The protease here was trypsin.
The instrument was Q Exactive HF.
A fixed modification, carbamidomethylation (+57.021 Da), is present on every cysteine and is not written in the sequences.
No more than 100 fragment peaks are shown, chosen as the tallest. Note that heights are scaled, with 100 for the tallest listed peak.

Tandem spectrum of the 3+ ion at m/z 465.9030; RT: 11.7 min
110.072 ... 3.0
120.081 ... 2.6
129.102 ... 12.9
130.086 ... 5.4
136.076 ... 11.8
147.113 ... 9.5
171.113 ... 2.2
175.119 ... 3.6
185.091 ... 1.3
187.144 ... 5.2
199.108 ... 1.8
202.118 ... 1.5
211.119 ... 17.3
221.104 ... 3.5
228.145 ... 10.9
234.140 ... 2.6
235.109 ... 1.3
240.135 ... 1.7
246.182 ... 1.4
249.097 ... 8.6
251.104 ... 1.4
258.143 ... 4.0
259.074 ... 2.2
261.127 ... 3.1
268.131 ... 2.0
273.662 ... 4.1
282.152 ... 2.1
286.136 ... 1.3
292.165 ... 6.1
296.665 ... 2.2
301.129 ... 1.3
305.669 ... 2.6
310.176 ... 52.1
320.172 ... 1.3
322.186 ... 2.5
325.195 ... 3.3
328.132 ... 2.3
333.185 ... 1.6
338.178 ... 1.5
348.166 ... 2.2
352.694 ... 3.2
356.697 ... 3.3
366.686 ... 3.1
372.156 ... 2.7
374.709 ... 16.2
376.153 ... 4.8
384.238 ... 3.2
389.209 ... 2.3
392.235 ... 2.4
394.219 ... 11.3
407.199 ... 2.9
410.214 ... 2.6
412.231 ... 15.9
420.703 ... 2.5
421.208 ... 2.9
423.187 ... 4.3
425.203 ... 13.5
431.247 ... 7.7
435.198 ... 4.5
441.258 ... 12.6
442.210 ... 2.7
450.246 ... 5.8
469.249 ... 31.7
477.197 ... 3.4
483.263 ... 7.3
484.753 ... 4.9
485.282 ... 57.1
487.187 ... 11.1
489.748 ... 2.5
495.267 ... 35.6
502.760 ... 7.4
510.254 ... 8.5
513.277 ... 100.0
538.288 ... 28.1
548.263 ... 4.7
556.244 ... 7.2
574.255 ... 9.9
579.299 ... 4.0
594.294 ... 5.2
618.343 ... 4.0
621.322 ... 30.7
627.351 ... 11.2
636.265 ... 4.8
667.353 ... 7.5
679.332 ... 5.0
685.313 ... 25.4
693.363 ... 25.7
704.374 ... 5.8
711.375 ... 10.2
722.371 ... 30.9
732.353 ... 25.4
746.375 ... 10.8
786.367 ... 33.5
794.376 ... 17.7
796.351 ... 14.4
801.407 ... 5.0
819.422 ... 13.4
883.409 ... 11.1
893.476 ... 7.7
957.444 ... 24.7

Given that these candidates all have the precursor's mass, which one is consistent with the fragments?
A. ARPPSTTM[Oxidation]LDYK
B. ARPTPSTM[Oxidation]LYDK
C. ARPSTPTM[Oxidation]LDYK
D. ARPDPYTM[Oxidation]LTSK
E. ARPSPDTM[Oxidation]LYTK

C, peptide ARPSTPTM[Oxidation]LDYK. How many b and y ions match? 10 for A, 9 for B, 14 for C, 4 for D and 4 for E.

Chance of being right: 99%
Fragment ions: y1-H2O (129.102), y1-NH3 (130.086), imm Y (136.076), y1 (147.113), internal TP-CO (171.113), internal PS (185.091), internal TP (199.108), b2-NH3 (211.119), b2 (228.145), internal M[Oxidation]L (261.127), y2-H2O (292.165), b6-H2O^2 (296.665), b6^2 (305.669), y2 (310.176), b3 (325.195), internal M[Oxidation]LD (376.153), a4 (384.238), b4-H2O (394.219), y3-H2O (407.199), y7-CH4SO^2 (410.214), b4 (412.231), b8-H2O^2 (420.703), y3 (425.203), y7^2 (442.210), internal TM[Oxidation]LD (477.197), a5 (485.282), b5-H2O (495.267), b5 (513.277), y4 (538.288), internal PTM[Oxidation]LD (574.255), y5-CH4SO (621.322), y5 (685.313), b7-H2O (693.363), b7 (711.375), y6-CH4SO (722.371), y6 (786.367), y7-CH4SO (819.422), y7 (883.409)